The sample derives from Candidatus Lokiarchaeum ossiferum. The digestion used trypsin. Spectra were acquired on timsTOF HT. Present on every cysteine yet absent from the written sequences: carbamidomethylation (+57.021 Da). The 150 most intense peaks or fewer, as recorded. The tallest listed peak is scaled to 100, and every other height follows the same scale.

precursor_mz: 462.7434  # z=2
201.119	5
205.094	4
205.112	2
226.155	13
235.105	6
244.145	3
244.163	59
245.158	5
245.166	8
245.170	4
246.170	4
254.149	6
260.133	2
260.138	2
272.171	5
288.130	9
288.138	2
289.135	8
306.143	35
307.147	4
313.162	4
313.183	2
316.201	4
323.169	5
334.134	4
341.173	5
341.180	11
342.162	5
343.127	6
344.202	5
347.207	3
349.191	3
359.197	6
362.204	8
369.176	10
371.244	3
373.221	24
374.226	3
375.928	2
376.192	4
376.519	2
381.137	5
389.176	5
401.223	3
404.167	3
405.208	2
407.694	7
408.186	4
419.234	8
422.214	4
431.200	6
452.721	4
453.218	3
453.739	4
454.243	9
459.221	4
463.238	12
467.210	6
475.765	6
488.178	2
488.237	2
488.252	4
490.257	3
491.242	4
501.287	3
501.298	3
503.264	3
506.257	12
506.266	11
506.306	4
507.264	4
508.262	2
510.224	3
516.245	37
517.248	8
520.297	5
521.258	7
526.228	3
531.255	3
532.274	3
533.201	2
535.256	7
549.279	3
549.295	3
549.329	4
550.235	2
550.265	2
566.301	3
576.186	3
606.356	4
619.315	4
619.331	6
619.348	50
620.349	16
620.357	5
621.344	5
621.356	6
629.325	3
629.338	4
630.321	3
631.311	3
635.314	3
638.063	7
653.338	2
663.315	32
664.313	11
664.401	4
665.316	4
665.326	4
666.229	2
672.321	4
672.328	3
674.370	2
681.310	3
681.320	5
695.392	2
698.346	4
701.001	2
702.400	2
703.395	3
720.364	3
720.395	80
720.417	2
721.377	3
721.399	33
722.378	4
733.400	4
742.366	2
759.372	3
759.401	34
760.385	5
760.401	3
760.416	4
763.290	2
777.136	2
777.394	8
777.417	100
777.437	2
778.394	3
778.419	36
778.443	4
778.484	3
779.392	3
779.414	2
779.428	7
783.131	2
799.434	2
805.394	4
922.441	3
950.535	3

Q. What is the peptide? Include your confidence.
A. FGTLFDPK [high]

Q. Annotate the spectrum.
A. y2 = 244.163; y3 = 359.197; y4 = 506.257; y5 = 619.348; y6 = 720.395; y7 = 777.417; b2 = 205.094; b3 = 306.143; b4 = 419.234; b5 = 566.301; b6 = 681.320; y2-H2O = 226.155; y3-H2O = 341.180; y3-NH3 = 342.162; y4-H2O = 488.252; y7-H2O = 759.401; y7-NH3 = 760.385; b3-H2O = 288.130; b4-H2O = 401.223; b6-H2O = 663.315; p-H2O^2 = 453.739; y2 M+1 = 245.166; b3 M+1 = 307.147; y4 M+1 = 507.264; y5 M+1 = 620.349; y5 M+2 = 621.356; b6-H2O M+1 = 664.313; b6-H2O M+2 = 665.316; y6 M+1 = 721.399; y7-H2O M+1 = 760.401; y7 M+1 = 778.419